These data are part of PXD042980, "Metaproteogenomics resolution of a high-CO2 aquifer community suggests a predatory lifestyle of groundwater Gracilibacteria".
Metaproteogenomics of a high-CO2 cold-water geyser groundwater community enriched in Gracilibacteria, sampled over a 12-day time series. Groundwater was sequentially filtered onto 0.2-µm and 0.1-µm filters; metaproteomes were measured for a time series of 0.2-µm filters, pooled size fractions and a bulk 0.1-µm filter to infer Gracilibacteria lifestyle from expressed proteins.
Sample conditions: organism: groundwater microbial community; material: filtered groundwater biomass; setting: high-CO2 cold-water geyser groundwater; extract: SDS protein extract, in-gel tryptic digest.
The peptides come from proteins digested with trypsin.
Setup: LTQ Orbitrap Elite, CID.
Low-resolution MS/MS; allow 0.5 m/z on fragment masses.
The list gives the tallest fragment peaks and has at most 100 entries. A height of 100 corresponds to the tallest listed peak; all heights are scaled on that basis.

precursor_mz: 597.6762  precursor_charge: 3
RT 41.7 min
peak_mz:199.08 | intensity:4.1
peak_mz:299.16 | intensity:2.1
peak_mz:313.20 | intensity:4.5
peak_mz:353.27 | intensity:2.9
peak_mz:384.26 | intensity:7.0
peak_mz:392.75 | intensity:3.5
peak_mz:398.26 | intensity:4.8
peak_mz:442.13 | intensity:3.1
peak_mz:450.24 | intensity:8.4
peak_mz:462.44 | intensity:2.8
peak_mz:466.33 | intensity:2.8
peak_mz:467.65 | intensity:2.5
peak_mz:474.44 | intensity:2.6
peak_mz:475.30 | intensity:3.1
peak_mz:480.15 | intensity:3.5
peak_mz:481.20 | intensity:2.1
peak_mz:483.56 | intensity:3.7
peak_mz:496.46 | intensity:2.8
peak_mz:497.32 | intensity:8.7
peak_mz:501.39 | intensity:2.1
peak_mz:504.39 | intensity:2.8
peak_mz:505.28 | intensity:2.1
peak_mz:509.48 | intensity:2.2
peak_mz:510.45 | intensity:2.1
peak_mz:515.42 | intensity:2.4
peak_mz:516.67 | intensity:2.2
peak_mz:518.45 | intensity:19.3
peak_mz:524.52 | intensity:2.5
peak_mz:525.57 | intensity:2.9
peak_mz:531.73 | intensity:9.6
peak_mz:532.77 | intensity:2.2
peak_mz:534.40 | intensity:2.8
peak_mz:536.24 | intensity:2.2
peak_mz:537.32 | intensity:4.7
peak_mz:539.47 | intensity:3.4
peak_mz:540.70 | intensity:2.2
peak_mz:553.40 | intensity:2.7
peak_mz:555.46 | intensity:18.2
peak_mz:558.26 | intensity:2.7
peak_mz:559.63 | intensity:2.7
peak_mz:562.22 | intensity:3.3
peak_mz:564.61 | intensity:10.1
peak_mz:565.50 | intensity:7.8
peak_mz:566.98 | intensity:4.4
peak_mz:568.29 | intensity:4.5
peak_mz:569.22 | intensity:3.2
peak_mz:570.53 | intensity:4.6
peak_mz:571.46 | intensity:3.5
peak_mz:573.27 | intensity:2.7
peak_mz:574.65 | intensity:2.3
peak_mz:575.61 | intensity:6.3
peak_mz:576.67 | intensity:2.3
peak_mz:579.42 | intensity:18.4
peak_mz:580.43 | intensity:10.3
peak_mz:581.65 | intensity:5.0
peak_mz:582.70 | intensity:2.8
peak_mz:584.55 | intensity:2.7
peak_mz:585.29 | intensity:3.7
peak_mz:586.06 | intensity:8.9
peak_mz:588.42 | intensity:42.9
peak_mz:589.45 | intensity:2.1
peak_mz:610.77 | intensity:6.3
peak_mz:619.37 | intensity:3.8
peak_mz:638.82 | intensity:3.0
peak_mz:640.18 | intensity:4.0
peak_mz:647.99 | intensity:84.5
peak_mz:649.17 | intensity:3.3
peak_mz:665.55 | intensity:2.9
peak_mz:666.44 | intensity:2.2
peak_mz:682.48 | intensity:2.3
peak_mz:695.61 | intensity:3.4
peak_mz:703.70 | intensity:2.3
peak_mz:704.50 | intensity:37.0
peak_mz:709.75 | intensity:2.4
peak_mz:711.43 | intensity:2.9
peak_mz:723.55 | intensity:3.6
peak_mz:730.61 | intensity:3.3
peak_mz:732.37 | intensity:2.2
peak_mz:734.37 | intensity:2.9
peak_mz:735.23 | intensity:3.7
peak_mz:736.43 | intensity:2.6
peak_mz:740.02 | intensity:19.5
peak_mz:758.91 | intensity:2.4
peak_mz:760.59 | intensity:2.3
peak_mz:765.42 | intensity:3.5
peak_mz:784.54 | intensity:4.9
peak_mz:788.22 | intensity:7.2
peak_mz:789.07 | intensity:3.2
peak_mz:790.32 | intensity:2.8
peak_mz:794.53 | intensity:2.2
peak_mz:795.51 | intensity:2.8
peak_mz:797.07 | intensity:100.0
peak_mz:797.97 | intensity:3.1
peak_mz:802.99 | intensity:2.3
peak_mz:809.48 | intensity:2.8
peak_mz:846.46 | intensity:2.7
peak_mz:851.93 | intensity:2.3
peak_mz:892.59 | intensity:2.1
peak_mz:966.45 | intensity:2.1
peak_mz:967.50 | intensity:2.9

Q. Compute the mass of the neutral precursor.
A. 1790.007 Da, calculated as (m/z − 1.00728) × 3.

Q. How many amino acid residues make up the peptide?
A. Number of residues: 18.

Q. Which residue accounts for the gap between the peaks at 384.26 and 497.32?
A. That is a gap of 113.06, so it matches leucine or isoleucine (L/I) (residue mass 113.08).

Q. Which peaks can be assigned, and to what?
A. 199.08 [b2], 313.20 [b3], 384.26 [b4], 450.24 [y9^2], 497.32 [b5], 531.73 [y16^3], 555.46 [y11^2], 647.99 [y13^2], 682.48 [b7], 704.50 [y14^2], 740.02 [y15^2], 784.54 [y8], 797.07 [y16^2], 892.59 [b9]

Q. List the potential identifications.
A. VVNALGQPIDGKGPINAK
Assignment confidence: almost certain, 99%
Alternatives: -

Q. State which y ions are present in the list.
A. y8, y9, y11, y13, y14, y15 and y16.

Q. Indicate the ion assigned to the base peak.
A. Ion y16^2 is the peak at m/z 797.07: the last 16 residues (NALGQPIDGKGPINAK), charge 2+.

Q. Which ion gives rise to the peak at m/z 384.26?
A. The peak at m/z 384.26 is assigned to b4, which represents the first 4 residues (VVNA), charge 1+.

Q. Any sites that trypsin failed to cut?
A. Yes: after K12 (1 in all).